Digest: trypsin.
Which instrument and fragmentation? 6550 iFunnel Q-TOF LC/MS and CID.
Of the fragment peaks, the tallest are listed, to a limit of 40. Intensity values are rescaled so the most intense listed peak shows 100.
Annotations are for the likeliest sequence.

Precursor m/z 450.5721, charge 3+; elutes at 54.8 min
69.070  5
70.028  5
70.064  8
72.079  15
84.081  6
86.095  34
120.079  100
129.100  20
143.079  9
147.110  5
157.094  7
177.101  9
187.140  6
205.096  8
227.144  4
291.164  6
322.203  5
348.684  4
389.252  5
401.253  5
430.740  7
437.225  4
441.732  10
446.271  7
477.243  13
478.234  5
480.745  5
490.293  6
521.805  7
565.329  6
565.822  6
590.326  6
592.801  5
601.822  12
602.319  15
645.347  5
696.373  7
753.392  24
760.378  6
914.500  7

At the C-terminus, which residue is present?
It is lysine (K).

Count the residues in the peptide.
The peptide has 11 residues.

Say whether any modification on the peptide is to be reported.
Yes. Present: carbamidomethylation on C2.

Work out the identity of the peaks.
| m/z | ion |
|---|---|
| 147.110 | y1 +K |
| 291.164 | y3 +SG |
| 477.243 | y4 +W |
| 590.326 | y5 +I |
| 914.500 | y8 +PNL |
| 521.805 | y9^2 +K |
| 601.822 | y10^2 +C(+57.02) |
| 760.378 | b6 |
| 437.225 | b7^2 +I |
| 129.100 | y1-H2O |
| 592.801 | y10-H2O^2 |
| 70.064 | immonium P |
| 84.081 | immonium K-NH3 |
| 86.095 | immonium L/I |
| 120.079 | immonium F |
| 602.319 | y10^2 iso1 |

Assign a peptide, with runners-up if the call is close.
FC(+57.02)KPNLIWSGK 99%